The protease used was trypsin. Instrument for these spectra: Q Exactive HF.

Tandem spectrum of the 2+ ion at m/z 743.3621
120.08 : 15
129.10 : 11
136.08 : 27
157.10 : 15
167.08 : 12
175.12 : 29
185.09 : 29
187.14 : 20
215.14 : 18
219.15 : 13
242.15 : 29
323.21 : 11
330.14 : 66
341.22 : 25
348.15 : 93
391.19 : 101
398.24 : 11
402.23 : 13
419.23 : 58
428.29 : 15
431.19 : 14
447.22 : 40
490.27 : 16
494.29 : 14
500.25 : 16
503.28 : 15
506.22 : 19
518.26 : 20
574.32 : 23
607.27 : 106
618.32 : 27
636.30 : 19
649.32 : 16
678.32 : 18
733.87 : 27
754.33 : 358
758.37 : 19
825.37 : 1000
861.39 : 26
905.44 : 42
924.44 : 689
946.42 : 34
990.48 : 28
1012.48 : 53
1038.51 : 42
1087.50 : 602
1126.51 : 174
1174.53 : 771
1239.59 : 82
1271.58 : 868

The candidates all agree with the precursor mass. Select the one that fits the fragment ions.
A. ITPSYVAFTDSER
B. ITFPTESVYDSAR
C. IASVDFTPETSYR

Choice A, ITPSYVAFTDSER. For the b and y ions, the match counts are 12 for A, 5 for B and 1 for C.

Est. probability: 99%
Peak annotations:
825.37  y7+
1271.58  y11+
1174.53  y10+
924.44  y8+
1087.50  y9+
754.33  y6+
607.27  y5+
391.19  y3+
348.15  int. PSY
330.14  int. PSY-H2O
419.23  int. VAFT
447.22  int. PSYV
185.09  int. PS
175.12  y1+
136.08  imm(Y)
518.26  int. PSYVA
187.14  a2+
506.22  y4+
636.30  y11++
215.14  b2+
157.10  int. PS-CO
120.08  imm(F)
167.08  int. PS-H2O